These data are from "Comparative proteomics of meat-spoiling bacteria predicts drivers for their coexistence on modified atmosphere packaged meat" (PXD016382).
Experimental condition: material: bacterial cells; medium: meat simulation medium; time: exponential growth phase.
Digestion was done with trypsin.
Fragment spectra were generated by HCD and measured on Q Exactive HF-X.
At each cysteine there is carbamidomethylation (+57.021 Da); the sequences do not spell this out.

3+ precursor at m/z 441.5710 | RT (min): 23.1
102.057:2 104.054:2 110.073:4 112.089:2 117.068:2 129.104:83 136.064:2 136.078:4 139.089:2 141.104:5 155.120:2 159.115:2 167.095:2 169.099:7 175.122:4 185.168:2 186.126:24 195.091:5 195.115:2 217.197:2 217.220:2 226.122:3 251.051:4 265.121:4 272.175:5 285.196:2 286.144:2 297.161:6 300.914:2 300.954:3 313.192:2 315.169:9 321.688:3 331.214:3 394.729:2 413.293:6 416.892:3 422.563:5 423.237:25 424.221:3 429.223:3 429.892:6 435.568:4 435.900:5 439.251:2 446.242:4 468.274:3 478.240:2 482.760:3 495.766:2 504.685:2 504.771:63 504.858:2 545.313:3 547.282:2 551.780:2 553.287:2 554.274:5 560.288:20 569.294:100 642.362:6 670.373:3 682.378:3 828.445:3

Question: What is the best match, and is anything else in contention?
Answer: GKEYGTTTGRPR
P(correct): 99%

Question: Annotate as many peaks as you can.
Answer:
102.06	immonium E
112.09	immonium R-NH3
136.08	immonium Y
169.10	b2-NH3+
175.12	y1+
186.13	b2+
272.18	y2+
297.16	b3-H2O+
315.17	b3+
394.73	y7++
422.56	y11+++
423.24	y8++
435.57	prec-H2O+++
435.90	prec-NH3+++
468.27	y4-NH3+
478.24	b4+
495.77	y9-H2O++
504.77	y9++
560.29	y10-H2O++
569.29	y10++
670.37	y6-NH3+
828.45	y8-NH3+